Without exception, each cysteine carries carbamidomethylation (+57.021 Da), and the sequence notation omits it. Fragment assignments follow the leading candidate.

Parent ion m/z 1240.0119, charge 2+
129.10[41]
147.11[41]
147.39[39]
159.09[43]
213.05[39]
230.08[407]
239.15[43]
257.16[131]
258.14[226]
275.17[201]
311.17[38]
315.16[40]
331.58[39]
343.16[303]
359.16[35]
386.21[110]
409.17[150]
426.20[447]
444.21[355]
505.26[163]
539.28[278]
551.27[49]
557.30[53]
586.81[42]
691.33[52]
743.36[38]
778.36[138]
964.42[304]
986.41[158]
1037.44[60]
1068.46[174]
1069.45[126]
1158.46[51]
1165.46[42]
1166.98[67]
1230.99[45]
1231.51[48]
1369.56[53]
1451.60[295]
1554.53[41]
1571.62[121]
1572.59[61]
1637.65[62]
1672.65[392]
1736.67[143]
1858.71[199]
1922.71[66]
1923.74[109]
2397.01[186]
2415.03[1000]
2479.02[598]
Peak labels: y1+ +K = 147.11; y2+ +Q = 275.17; y4+ +TE = 505.26; y6+ +GE = 691.33; y7+ +S = 778.36; y9+ +GE = 964.42; y11+ +GD[+21.9819] = 1158.46; y16+ = 1736.67; y17+ +W = 1922.71; b2+ +DN = 230.08; b3+ +L = 343.16; b4+ +T = 444.21; b5+ +L = 557.30; b6+ +W = 743.36; b14+ = 1572.59; y1-H2O+ = 129.10; y2-H2O+ = 257.16; y2-NH3+ = 258.14; y3-H2O+ = 386.21; y16-CH4SO+ = 1672.65; b2-NH3+ = 213.05; b4-H2O+ = 426.20; b5-H2O+ = 539.28; b13-CH4SO+ = 1451.60; a3+ = 315.16; p-H2O++ = 1230.99; p-NH3++ = 1231.51; p+ = 2479.02; Imm-W = 159.09
Proposed peptides:
#1 DNLTLWTSDM[+15.9949]QGDGESGETEQK + a sodium ion in place of a proton (+21.982 Da) (site open) [very likely]
Measured neutral mass: 2478.009 Da

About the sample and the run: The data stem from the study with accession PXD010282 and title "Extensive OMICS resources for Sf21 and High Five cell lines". The study's record names Spodoptera frugiperda and Trichoplusia ni. Conditions of this sample: strain: High Five; material: cells; extract: tryptic peptides, high pH reversed-phase prefractionated; method: MaxQuant Andromeda peak list, HCD FTMS. The enzyme used for digestion was trypsin. Charge deconvolution was applied to those fragments whose charge was readable.